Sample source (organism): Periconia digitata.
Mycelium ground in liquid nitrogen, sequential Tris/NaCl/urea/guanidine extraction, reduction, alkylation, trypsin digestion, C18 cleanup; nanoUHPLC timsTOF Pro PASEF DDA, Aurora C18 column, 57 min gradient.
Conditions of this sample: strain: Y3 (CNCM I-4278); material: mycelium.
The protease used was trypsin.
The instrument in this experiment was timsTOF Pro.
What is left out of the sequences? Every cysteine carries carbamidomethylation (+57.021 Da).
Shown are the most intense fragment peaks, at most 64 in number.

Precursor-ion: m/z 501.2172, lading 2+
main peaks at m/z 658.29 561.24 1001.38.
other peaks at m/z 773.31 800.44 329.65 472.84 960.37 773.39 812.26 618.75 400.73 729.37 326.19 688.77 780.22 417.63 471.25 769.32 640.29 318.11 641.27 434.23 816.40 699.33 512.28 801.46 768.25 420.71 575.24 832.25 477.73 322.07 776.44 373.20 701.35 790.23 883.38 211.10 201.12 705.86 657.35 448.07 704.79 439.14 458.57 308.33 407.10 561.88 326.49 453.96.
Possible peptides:
1. EVDPPCER, probable, 90%
Intensity explained: 45%
Backbone bonds with an ion: 3 of 7
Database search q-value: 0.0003
From protein: Eukaryotic translation initiation factor 2 subunit gamma (PDIGIT_LOCUS14802, A0A9W4XZ79)
Taxon: Periconia digitata
Identified fragments:
a2: 201.12
b2-H2O: 211.10
y5++: 329.65
y4: 561.24
y5-H2O: 640.29
y5-NH3: 641.27
y5: 658.29
y6: 773.31